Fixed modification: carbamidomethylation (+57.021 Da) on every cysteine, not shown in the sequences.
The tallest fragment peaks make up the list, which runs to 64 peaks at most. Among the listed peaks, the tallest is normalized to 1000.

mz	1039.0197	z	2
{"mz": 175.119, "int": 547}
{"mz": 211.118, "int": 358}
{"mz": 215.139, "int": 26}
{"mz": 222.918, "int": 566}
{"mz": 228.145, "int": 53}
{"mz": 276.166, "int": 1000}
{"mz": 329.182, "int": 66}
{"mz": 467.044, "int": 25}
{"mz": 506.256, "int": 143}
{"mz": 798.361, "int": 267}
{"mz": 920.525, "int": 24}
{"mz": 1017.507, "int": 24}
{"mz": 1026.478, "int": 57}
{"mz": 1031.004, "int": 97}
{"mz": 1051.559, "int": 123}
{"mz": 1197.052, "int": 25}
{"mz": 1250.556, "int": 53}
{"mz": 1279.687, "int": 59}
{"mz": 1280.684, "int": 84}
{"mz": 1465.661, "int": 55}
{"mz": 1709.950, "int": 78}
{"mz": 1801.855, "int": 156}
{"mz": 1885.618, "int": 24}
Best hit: ARGITINTSHVEYETETR (prob. 0.90)
Modifications: none
Calculated monoisotopic mass: 2076.0236 Da
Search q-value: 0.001
Interpreted peaks:
175.119  y1
211.118  b2-17
215.139  internal IT
228.145  b2
276.166  y2
329.182  internal TIN
506.256  y4
798.361  y6
1026.478  y8
1051.559  b10
1250.556  y10
1279.687  b12
1280.684  b12 isotope
1465.661  y12
1801.855  b16

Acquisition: Enzyme used for proteolysis: trypsin. Data acquired on Q Exactive.